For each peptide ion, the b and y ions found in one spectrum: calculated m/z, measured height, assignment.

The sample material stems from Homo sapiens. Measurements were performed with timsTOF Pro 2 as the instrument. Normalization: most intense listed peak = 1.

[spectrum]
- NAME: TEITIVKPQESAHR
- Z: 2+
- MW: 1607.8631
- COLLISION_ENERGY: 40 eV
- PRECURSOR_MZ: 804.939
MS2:
312.178 [0.52] <y_2>
344.182 [0.48] <b_3>
445.229 [0.29] <b_4>
470.247 [0.20] <y_4>
558.313 [0.07] <b_5>
657.382 [0.18] <b_6>
727.348 [0.56] <y_6>
785.477 [0.32] <b_7>
824.401 [1.00] <y_7>
952.496 [0.47] <y_8>
1010.588 [0.29] <b_9>
1051.564 [0.42] <y_9>
1139.631 [0.14] <b_10>
1164.648 [0.16] <y_10>
1265.696 [0.11] <y_11>

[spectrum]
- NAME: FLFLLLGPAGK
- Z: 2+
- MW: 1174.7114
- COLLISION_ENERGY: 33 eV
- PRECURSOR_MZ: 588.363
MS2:
261.160 [0.61] <b_2>
275.171 [0.20] <y_3>
372.224 [0.38] <y_4>
408.228 [0.59] <b_3>
429.246 [0.66] <y_5>
521.312 [0.27] <b_4>
542.330 [0.68] <y_6>
634.396 [0.48] <b_5>
655.414 [0.71] <y_7>
747.480 [0.21] <b_6>
768.498 [0.54] <y_8>
804.502 [0.46] <b_7>
915.566 [1.00] <y_9>
1028.650 [0.24] <y_10>

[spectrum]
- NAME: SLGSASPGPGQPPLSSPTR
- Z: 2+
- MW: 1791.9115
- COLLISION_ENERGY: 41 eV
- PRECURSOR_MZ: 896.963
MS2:
345.177 [0.54] <b_4>
373.219 [0.06] <y_3>
416.214 [0.28] <b_5>
460.251 [0.43] <y_4>
503.246 [0.55] <b_6>
600.299 [0.39] <b_7>
657.320 [0.55] <b_8>
757.420 [0.16] <y_7>
811.394 [0.53] <b_10>
854.473 [1.00] <y_8>
939.453 [0.38] <b_11>
982.532 [0.46] <y_9>
1136.606 [0.43] <y_11>
1193.627 [0.19] <y_12>
1290.680 [0.40] <y_13>
1377.712 [0.40] <y_14>